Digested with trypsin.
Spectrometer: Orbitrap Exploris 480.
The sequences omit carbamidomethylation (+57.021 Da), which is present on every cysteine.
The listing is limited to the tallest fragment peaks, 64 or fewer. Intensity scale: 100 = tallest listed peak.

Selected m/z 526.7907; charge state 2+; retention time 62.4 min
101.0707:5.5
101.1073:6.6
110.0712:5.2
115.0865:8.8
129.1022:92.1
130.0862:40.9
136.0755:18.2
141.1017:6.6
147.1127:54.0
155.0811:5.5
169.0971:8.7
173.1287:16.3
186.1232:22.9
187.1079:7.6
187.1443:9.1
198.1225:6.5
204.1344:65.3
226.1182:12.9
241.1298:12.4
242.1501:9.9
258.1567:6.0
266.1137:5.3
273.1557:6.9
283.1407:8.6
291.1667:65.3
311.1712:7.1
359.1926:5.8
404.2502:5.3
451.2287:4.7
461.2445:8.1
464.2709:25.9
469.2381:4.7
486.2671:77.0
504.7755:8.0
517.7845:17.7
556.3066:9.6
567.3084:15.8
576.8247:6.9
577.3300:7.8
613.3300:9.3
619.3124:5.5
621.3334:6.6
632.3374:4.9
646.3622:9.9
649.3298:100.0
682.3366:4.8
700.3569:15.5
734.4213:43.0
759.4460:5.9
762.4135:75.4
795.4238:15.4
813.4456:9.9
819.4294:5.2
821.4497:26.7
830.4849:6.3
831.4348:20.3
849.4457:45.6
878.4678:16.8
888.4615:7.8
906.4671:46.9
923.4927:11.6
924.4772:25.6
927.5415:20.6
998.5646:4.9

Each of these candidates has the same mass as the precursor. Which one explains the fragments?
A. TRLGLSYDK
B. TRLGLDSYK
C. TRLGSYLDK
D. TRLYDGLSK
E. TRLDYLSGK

E; TRLDYLSGK. A count of matched b and y ions gives 5 for A, 5 for B, 5 for C, 8 for D and 13 for E.

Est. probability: 0.99
Matched peaks: 147.1127 = y1 +K, 204.1344 = y2 +G, 291.1667 = y3 +S, 404.2502 = y4 +L, 567.3084 = y5 +Y, 682.3366 = y6 +D, 795.4238 = y7 +L, 258.1567 = b2 +TR, 486.2671 = b4 +LD, 649.3298 = b5 +Y, 762.4135 = b6 +L, 849.4457 = b7 +S, 906.4671 = b8 +G, 129.1022 = y1-H2O, 130.0862 = y1-NH3, 186.1232 = y2-H2O, 187.1079 = y2-NH3, 273.1557 = y3-H2O, 241.1298 = b2-NH3, 469.2381 = b4-NH3, 831.4348 = b7-H2O, 888.4615 = b8-H2O, 621.3334 = a5, 734.4213 = a6, 821.4497 = a7, 878.4678 = a8, 517.7845 = p-H2O^2+, 101.1073 = imm. K, 136.0755 = imm. Y